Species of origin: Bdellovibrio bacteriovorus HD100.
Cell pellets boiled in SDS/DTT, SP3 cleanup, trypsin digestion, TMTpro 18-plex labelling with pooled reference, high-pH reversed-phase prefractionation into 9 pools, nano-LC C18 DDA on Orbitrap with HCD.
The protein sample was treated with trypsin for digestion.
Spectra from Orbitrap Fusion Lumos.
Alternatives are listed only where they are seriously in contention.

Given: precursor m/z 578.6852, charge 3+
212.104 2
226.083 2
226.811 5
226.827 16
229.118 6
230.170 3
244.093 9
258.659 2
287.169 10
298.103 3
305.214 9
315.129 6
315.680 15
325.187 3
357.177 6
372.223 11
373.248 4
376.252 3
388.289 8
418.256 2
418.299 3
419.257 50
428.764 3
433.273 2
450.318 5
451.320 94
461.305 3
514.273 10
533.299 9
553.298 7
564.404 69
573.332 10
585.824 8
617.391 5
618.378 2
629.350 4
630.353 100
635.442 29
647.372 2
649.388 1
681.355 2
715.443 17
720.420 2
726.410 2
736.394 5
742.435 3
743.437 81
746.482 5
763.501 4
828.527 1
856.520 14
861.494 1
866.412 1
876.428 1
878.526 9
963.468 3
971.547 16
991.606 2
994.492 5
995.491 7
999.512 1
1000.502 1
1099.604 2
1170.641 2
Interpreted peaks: 451.32 [y1 +K[+304.2071]], 564.40 [y2 +I], 635.44 [y3 +A], 763.50 [y4 +Q], 878.53 [y5 +D], 991.61 [y6 +L], 419.26 [b1 +[+304.2071]-N], 573.33 [b3 +PG], 630.35 [b4 +G], 743.44 [b5 +L], 856.52 [b6 +L], 971.55 [b7 +D], 1099.60 [b8 +Q], 1170.64 [b9 +A], 861.49 [y5-NH3], 649.39 [y10-H2O^2+], 726.41 [b5-NH3], 715.44 [a5], 828.53 [a6], 212.10 [internal PGG], 229.12 [internal LD], 244.09 [internal DQ], 315.13 [internal DQA], 325.19 [internal PGGL], 357.18 [internal LDQ], 553.30 [internal PGGLLD], 305.21 [tag ion]
Top hit: [+304.2071]-NPGGLLDQAIK[+304.2071] (very high, 99%)
Mods: a TMTpro tag on the N-terminus and a TMTpro tag on K11
Calculated mass: 1733.0333 Da
Precursor mass error: +0.3 ppm
Share of listed intensity explained: 75%
Bonds covered: 9 of 10
Stretches of unproven order: P2-G3